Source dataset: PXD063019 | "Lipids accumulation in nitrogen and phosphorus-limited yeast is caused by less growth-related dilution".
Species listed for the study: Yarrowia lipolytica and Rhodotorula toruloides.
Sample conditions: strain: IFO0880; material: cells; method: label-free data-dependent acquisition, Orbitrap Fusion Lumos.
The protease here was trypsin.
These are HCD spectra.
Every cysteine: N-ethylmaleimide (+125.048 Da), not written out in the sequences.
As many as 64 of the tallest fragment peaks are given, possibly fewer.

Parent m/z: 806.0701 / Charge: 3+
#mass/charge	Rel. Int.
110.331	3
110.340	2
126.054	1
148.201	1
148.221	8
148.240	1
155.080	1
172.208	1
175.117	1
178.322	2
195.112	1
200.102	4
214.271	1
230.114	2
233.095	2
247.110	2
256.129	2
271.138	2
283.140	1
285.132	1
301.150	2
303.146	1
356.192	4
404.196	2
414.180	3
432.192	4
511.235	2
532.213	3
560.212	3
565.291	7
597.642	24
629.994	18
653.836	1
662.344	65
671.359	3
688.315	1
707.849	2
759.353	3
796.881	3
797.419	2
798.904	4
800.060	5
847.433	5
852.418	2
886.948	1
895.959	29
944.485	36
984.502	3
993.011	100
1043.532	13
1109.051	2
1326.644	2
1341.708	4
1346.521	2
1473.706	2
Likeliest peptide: GAAMTPPPPPQGAAFPRPPSAGGMR [high, 90%]
PTMs: none
Theoretical neutral mass: 2415.1940 Da
From protein: Protein transport protein SEC31 (AAT19DRAFT_12671, A0A2T0AGX2)
Location: 1386-1410
Species: Rhodotorula toruloides
Residues the ladder does not order: G1-A3, P10-M24
Annotated peaks: 993.011 (y20 2+), 944.485 (y19 2+), 895.959 (y18 2+), 1043.532 (y21 2+), 847.433 (y17 2+), 800.060 (prec-H2O 3+), 432.192 (b5), 200.102 (b3), 798.904 (y16 2+), 414.180 (b5-H2O), 984.502 (y20-NH3 2+), 256.129 (int. PSA), 511.235 (b6-H2O), 233.095 (int. MT), 404.196 (a5), 1109.051 (y22 2+), 886.948 (y18-H2O 2+), 175.117 (y1), 195.112 (int. PP), 283.140 (int. PQG)